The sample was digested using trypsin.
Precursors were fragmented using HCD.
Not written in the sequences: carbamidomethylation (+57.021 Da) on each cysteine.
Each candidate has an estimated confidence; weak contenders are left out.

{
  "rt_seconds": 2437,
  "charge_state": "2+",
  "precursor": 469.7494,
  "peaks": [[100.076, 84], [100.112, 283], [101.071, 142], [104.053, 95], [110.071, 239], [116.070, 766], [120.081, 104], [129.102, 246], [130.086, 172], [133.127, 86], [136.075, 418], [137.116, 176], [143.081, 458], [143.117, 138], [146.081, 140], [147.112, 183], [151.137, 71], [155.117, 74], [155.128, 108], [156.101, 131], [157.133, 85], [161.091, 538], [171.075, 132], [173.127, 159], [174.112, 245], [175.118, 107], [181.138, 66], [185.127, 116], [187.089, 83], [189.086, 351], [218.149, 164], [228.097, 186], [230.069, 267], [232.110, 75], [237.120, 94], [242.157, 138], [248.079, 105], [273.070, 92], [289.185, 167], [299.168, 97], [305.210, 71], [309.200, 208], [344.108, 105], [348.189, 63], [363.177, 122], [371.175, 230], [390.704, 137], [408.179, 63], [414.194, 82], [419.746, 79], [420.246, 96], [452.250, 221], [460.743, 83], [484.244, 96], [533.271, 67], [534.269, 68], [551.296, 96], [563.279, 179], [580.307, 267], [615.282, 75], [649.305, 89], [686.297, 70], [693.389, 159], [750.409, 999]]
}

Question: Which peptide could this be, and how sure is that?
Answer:
1. STGLQYAAK (prob. 99%)

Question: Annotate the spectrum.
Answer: 750.409 y7, 161.091 a2, 136.075 immonium Y, 189.086 b2, 580.307 y5, 129.102 y1-H2O, 452.250 y4, 228.097 b3-H2O, 147.112 y1, 563.279 y5-NH3, 130.086 y1-NH3, 289.185 y3, 218.149 y2, 693.389 y6, 101.071 immonium Q, 171.075 b2-H2O, 299.168 GLQ internal, 460.743 prec-H2O 2+

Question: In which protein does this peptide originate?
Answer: Death-associated protein kinase 1 (DAPK1, P53355), residues 34 to 42.

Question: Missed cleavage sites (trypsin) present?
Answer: No missed sites.

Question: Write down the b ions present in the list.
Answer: b2.